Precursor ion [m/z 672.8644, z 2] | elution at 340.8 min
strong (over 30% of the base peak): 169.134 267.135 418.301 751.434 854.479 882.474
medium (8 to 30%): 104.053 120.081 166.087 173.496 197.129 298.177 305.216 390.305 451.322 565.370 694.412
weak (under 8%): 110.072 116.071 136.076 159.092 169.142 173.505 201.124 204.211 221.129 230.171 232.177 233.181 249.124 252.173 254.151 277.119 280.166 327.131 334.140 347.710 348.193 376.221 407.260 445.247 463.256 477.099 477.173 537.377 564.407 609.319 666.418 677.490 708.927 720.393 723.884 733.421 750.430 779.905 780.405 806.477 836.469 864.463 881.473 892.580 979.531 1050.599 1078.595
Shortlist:
* [TMTpro]-IFEGMPVTF | very strong
PTMs: a TMTpro tag on the N-terminus; Elemental formula: C58[13C]7H98N10[15N]2O16S; Monoisotopic mass: 1343.7120 Da; Mass error: +1.7 ppm; Explained intensity: 83%; Bonds covered: 8 of 8; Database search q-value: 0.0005; Cleavage: one end was not made by the enzyme; Order not fixed by the main ion series: none
Interpreted peaks:
- imm M, 104.053
- imm F, 120.081
- y(1), 166.087
- PV-CO internal, 169.134
- PV internal, 197.129
- VT internal, 201.124
- y(2)-H2O, 249.124
- y(2), 267.135
- FE internal, 277.119
- PVT-H2O internal, 280.166
- PVT internal, 298.177
- cleaved tag, 305.216
- FEG internal, 334.140
- y(3)-H2O, 348.193
- a(1), 390.305
- b(1), 418.301
- y(4)-H2O, 445.247
- y(4), 463.256
- a(2), 537.377
- b(2), 565.370
- a(3), 666.418
- b(3), 694.412
- b(4)-H2O, 733.421
- b(4), 751.434
- a(5), 854.479
- b(5)-H2O, 864.463
- b(5), 882.474
- b(6), 979.531
- a(7), 1050.599
- b(7), 1078.595

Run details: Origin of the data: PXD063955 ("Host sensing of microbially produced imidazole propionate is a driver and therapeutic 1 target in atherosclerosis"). Taxonomy: Mus musculus. The proteins were cleaved with trypsin. These are HCD spectra acquired on Orbitrap Fusion.